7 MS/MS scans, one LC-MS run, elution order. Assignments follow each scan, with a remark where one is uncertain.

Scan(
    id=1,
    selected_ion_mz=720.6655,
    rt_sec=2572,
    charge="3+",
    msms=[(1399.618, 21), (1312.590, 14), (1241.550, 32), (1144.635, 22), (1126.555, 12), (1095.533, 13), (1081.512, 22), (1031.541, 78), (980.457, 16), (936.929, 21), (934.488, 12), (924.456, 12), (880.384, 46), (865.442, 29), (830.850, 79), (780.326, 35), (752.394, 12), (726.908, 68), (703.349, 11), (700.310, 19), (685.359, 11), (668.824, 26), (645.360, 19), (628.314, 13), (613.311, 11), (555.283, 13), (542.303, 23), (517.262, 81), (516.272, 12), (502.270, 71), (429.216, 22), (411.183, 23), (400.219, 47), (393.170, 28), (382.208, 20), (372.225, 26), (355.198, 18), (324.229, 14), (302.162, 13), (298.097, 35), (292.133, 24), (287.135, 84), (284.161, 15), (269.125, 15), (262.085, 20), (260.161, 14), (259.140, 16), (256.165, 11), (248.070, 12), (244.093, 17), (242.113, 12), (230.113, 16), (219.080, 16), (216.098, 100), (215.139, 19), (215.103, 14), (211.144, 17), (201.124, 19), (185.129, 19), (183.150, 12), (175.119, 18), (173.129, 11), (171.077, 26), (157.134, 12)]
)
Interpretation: SGAALVTC(+57.02)SAC(+57.02)TDGYKPSADK via the M+1 peak
Certainty: high
Chemical formula: C88H143N25O34S2
Cleavages seen: 12 of 20
Fragment assignments:
216.098: b3
287.135: b4
517.262: y5
830.850: y15++
400.219: b5
880.384: y16++
780.326: y14++
1241.550: y11
865.442: y8
372.225: a5
1081.512: y10
1399.618: y13
936.929: y17++
262.085: internal-TC(+57.02)
382.208: b5-H2O
645.360: y6
700.310: y13++
201.124: internal-VT
185.129: internal-AL
259.140: a4
269.125: b4-H2O
1312.590: y12
248.070: internal-C(+57.02)S
157.134: internal-AL-CO
256.165: internal-AAL
173.129: internal-VT-CO

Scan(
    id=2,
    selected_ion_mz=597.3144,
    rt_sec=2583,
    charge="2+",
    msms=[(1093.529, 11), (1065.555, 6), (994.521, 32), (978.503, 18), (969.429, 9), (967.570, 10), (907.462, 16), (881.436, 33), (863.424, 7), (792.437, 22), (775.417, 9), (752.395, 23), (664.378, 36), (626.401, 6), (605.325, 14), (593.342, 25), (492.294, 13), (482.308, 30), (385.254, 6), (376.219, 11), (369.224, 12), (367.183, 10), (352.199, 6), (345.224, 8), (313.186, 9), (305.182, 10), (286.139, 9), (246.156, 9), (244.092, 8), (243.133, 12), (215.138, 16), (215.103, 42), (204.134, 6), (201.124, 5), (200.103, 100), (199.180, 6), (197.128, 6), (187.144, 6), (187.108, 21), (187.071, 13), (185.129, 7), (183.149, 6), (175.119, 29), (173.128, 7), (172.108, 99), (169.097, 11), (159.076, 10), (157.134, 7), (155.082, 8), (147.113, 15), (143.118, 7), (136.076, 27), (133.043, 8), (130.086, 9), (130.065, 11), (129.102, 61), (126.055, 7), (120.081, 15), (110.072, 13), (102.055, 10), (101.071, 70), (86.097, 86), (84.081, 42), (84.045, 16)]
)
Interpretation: (+57.02)-AAIEFTQATGK
Certainty: fairly high
Chemical formula: C52H84N14O18
Cleavages seen: 9 of 10
Fragment assignments:
200.103: b2
172.108: a2
86.097: immonium L/I
101.071: a1
129.102: y1-H2O
84.081: immonium K-NH3
881.436: y8
994.521: y9
752.395: y7
187.108: y2-NH3
84.045: immonium E-H2O
215.138: internal-IE-CO
147.113: y1
120.081: immonium F
605.325: y6
243.133: internal-IE
376.219: y4
102.055: immonium E
305.182: y3
159.076: internal-TG
313.186: b3
130.086: y1-NH3
185.129: internal-AI
863.424: y8-H2O
157.134: internal-AI-CO
204.134: y2
1065.555: y10

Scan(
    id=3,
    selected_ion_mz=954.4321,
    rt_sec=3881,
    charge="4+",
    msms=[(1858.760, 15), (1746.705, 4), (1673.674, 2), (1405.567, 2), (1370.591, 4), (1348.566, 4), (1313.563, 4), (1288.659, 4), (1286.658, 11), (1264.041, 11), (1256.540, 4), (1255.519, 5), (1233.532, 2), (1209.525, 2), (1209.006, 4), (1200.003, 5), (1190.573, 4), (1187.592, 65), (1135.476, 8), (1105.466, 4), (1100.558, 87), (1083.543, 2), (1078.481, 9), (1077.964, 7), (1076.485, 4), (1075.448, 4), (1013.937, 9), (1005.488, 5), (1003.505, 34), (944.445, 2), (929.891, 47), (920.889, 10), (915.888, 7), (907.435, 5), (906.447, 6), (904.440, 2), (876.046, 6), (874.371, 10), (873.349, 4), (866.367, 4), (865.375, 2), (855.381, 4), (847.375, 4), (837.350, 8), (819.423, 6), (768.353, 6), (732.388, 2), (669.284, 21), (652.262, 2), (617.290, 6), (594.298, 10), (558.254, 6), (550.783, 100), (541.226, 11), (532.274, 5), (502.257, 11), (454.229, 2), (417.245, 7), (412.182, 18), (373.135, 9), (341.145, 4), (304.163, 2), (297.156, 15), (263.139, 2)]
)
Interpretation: LPDQYTEEEQHSTDGQPAQDEQVSPPSSSIDIER via the M+2 peak
Certainty: high
Chemical formula: C158H242N44O66
Cleavages seen: 22 of 33
Protein's organism: Giardia intestinalis
Fragment assignments:
550.783: y10++
1100.558: y10
1187.592: y11
929.891: b16++
1003.505: y9
669.284: internal-PAQDEQ
412.182: internal-PAQD
297.156: internal-QPA
1858.760: b16
541.226: internal-PAQDE
1286.658: y12
502.257: y9++
1264.041: b22++
594.298: y11++
920.889: b16-H2O++
1013.937: b18++
373.135: internal-QDE
1135.476: b20++
837.350: b14++
1077.964: b19++
417.245: y3
617.290: b5
906.447: y8
819.423: y7
1200.003: b21++
1255.519: b22-NH3++
532.274: y4
1348.566: b24-NH3++
847.375: b7
1105.466: b9
1313.563: b23++
1370.591: b11
341.145: internal-PDQ
1673.674: b14
732.388: y6
454.229: b4
1083.543: y10-NH3
1233.532: b10
304.163: y2

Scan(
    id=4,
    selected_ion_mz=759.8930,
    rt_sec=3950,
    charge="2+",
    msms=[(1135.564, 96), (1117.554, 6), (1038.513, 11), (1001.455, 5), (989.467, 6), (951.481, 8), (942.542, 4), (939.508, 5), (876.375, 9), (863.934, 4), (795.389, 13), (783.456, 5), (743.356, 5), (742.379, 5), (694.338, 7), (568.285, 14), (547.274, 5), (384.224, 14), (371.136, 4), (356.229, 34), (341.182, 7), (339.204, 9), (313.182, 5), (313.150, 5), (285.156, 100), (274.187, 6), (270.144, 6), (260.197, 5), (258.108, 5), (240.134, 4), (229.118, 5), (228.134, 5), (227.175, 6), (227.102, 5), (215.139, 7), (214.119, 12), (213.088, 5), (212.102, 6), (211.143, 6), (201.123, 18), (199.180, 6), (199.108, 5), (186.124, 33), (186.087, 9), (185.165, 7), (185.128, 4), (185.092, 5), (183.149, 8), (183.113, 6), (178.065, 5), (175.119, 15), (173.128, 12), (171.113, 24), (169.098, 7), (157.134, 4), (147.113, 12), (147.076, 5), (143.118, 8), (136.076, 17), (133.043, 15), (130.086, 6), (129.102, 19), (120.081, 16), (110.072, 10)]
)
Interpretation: VANVPSGVTFD(+57.02)DIK
Certainty: very low
Also possible: VANVPSGVTFDD(+57.02)IK (very low)
Same sequence; the site is what is uncertain.
Fragment assignments for the first candidate:
285.156: b3
1135.564: y10
356.229: a4
186.124: internal-NV-CO
171.113: b2
129.102: y1-H2O
201.123: internal-VT
120.081: immonium F
568.285: y10++
384.224: b4
795.389: y6
214.119: internal-NV
147.113: y1
173.128: internal-VT-CO
1038.513: y9
186.087: internal-AN
951.481: y8
143.118: a2
341.182: internal-VPSG
694.338: y5
183.113: internal-VT-H2O
130.086: y1-NH3
1117.554: y10-H2O
260.197: y2
547.274: y4
185.092: internal-PS
229.118: internal-DI

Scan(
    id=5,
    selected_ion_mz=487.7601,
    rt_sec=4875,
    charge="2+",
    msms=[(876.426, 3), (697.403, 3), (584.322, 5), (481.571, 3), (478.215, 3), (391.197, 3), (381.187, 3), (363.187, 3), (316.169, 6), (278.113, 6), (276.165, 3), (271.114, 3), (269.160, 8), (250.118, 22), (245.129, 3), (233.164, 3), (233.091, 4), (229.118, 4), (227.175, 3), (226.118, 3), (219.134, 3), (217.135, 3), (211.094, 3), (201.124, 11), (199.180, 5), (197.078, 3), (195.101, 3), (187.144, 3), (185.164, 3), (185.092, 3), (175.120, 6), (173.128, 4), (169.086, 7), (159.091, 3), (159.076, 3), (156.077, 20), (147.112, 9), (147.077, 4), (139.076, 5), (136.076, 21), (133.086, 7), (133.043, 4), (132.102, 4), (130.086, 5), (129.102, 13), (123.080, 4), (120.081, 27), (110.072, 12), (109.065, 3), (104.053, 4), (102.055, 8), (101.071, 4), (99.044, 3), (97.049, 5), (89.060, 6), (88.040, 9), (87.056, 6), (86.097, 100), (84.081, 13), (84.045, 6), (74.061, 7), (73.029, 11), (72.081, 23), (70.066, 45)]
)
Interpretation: not identified

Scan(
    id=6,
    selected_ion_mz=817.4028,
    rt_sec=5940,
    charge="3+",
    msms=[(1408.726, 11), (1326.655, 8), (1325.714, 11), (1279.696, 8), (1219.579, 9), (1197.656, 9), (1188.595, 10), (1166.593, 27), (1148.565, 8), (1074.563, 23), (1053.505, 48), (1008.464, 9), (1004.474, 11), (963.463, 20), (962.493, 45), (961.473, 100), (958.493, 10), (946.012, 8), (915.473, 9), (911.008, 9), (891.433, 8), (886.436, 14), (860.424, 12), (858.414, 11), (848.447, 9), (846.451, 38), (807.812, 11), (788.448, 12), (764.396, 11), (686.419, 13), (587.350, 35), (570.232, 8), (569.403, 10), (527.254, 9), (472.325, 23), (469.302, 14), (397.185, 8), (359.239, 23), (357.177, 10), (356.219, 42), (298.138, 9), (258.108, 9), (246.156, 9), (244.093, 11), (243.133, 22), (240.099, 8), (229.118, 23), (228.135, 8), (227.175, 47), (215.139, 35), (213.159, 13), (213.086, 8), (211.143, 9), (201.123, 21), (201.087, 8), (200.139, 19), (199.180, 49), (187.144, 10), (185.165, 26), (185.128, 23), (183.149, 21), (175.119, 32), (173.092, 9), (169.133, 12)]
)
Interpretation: IDGSTALMAAASNGNIDC(+57.02)VDILAR via the M+2 peak
Certainty: high
Chemical formula: C100H170N30O37S2
Cleavages seen: 12 of 23
Protein's organism: Giardia intestinalis
Fragment assignments:
961.473: y8
846.451: y7
587.350: y5
175.119: y1
1074.563: y9
359.239: y3
229.118: b2
472.325: y4
201.123: a2
686.419: y6
860.424: b9
1188.595: y10
246.156: y2

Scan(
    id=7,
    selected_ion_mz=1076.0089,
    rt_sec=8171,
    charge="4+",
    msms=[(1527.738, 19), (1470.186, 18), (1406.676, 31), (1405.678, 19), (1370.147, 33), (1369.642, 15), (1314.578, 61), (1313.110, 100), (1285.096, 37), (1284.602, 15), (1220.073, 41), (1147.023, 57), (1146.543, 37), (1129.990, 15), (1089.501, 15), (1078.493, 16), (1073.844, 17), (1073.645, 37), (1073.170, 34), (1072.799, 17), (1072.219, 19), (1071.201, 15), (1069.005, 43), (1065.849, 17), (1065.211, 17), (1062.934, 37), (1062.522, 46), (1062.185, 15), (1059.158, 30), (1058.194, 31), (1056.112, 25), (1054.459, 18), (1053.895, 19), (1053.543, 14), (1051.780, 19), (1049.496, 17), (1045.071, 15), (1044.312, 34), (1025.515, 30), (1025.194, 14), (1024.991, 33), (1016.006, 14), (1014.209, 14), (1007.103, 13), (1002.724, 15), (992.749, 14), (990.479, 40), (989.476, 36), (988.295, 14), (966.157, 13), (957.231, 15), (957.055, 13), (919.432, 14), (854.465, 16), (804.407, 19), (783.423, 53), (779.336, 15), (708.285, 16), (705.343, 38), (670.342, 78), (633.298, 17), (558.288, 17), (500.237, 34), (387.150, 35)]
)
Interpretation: AAEDIVAIASEYQEALGEFDQASSYIHTQLEDVSAEAEAK via the M+2 peak
Certainty: fairly high
Chemical formula: C186H284N46O71
Cleavages seen: 16 of 39
Protein's organism: Giardia intestinalis
Fragment assignments:
1313.110: y24++
670.342: b7
783.423: b8
1220.073: y22++
705.343: y7
1146.543: y21++
1285.096: y23++ isotope
989.476: y18++
387.150: b4
500.237: b5
1024.991: y19++
1370.147: y25++ isotope
804.407: y8
1527.738: y14
854.465: b9
1369.642: y25++
1284.602: y23++
919.432: y9
1016.006: y19-H2O++

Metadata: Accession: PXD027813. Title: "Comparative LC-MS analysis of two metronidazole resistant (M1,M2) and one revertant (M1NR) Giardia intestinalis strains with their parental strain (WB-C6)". Source species: Giardia lamblia ATCC 50803. The sample: material: trophozoite cells; medium: TYI-S-33; strain: WB-C6; genotype: parental, metronidazole sensitive. Proteolysis: trypsin. Setup: Q Exactive Plus, HCD.